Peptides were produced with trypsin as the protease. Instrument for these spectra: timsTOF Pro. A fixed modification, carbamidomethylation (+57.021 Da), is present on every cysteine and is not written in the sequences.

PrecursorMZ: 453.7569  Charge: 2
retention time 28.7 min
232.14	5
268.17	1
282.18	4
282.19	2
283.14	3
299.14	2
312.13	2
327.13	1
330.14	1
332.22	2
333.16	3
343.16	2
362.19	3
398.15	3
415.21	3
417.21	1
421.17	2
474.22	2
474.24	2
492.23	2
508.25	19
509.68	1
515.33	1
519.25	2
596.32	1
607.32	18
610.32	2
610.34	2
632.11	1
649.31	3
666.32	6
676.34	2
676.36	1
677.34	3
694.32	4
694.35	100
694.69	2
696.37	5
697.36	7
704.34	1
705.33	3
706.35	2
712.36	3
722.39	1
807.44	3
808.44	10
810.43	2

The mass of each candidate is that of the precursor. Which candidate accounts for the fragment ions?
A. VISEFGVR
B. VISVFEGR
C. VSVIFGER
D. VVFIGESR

Which one? B, VISVFEGR.

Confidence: confident
Peak identities:
* 232.14 = y2
* 282.18 = b3-H2O
* 508.25 = y4
* 607.32 = y5
* 676.34 = y6-H2O
* 677.34 = y6-NH3
* 694.35 = y6
* 807.44 = y7